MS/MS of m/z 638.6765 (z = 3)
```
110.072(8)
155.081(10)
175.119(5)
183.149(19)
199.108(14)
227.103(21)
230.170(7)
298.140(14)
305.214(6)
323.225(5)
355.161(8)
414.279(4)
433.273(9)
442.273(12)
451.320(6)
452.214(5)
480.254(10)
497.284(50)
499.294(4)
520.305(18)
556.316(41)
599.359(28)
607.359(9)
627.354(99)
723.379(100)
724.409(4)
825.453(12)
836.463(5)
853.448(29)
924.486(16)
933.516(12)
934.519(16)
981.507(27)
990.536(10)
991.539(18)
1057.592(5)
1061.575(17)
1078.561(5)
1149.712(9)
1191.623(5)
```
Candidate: [+304.2071]-HGGAPEAGPIPEPAGPR [99%]
Mods: a TMTpro tag on the N-terminus; Elemental formula: C78[13C]7H133N23[15N]2O25; Monoisotopic mass: 1913.0080 Da; Mass error: -0.2 ppm; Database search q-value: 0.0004; Protein's organism: Python bivittatus; Measured neutral mass: 1913.008 Da
Fragment assignments: 110.07 is imm(H), 155.08 is int GP, 175.12 is y1+, 199.11 is int PE-CO, 227.10 is int PE, 298.14 is int APE, 305.21 is cleaved tag, 355.16 is int GAPE, 414.28 is a1+, 442.27 is b1+, 452.21 is int PEAGP, 480.25 is y5-NH3+, 497.28 is y5+, 499.29 is b2+, 556.32 is b3+, 599.36 is a4+, 627.35 is b4+, 723.38 is y7+, 724.41 is b5+, 825.45 is a6+, 836.46 is y8+, 853.45 is b6+, 924.49 is b7+, 933.52 is y9+, 981.51 is b8+, 990.54 is y10+, 1061.58 is y11+, 1078.56 is b9+

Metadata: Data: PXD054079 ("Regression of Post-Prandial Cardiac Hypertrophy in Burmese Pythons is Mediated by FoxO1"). The sample was taken from Python bivittatus. Sample details: material: heart ventricle tissue; mixed: pooled feeding timepoints (TMT multiplex). Proteins were cut into peptides with trypsin. The instrument in this experiment was Q Exactive HF-X. These are deconvoluted peaks, so an ion of higher charge, the precursor included, can appear at its 1+ m/z.